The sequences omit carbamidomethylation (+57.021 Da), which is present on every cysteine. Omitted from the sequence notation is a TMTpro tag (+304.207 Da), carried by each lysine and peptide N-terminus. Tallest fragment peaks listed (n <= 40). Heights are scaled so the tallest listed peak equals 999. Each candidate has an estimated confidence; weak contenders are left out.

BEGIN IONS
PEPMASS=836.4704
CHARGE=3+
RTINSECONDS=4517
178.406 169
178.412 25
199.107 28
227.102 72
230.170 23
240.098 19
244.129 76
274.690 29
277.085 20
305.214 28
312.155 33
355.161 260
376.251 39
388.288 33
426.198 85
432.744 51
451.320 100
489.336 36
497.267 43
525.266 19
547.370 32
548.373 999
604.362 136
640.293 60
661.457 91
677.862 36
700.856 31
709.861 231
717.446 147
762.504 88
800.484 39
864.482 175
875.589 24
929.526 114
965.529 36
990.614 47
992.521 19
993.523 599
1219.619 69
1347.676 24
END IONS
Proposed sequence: ALDLM[+15.9949]EPEQAVDLTLPK, 99%
Formula: C99[13C]14H189N21[15N]4O35S
Monoisotopic mass: 2506.3850 Da
Error: +1.8 ppm
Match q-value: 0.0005
Protein: X-ray repair cross-complementing protein 6 (XRCC6, P12956)
Protein positions: 494-510
Organism: Homo sapiens
Precursor neutral mass: 2506.389 Da
Residues the ladder does not order: P7-E8, A10-V11
Annotation: y1 +K 451.320; y2 +P 548.373; y2++ 274.690; y3 +L 661.457; y4 +T 762.504; y5 +L 875.589; y6 +D 990.614; b1 +A 376.251; b2 +L 489.336; b3 +D 604.362; b4 +L 717.446; b5 +M[+15.9949] 864.482; b6 +E 993.523; b8 +PE 1219.619; b9 +Q 1347.676; b5-CH4SO 800.484; b6-CH4SO 929.526; a6 965.529; int. EP-CO 199.107; int. EP 227.102; int. M[+15.9949]E 277.085; int. PEQ 355.161; int. PEQA 426.198; int. PEQAV 525.266; int. PEQAVD 640.293; tag ion 305.214

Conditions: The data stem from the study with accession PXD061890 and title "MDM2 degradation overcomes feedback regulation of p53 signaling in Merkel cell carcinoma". Source organism: Homo sapiens. Proteins were subjected to digestion with trypsin. Mass spectrometer Orbitrap Fusion Lumos, fragmentation HCD.